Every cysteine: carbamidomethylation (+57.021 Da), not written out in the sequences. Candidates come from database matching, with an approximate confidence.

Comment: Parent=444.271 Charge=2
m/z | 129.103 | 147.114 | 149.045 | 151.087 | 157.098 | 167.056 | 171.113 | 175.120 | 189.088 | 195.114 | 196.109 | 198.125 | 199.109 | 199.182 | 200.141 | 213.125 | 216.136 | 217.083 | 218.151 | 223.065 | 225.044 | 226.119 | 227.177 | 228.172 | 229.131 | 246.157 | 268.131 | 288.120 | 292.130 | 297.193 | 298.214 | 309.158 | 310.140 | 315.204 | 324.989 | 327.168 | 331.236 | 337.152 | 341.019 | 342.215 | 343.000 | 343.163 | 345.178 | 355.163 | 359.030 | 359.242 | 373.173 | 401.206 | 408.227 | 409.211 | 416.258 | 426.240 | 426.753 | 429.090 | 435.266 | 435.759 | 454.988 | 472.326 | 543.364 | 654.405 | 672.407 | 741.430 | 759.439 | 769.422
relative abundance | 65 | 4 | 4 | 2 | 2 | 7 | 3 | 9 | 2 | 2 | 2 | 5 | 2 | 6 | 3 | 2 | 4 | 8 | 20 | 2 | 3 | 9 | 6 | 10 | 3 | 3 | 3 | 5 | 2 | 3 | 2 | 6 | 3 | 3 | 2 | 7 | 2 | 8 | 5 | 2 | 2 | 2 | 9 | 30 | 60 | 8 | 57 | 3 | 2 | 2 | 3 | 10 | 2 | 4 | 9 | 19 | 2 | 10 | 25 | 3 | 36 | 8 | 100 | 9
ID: KSEAIIAR
Estimated probability: 99%
Calculated monoisotopic mass: 886.5236 Da
Source protein: C-Jun-amino-terminal kinase-interacting protein 3 (MAPK8IP3, Q9UPT6)
Position in protein: 487-494
Fragment annotation: 175.12 is y1, 246.16 is y2, 359.24 is y3, 472.33 is y4, 543.36 is y5, 672.41 is y6, 759.44 is y7, 216.14 is b2, 345.18 is b3, 229.13 is y2-NH3, 342.22 is y3-NH3, 741.43 is y7-H2O, 198.13 is b2-H2O, 199.11 is b2-NH3, 327.17 is b3-H2O, 435.27 is prec-H2O 2+, 435.76 is prec-NH3 2+, 288.12 is int. SEA, 298.21 is int. AII, 401.21 is int. SEAI

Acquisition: Organism(s): Homo sapiens. Precursors were fragmented using HCD.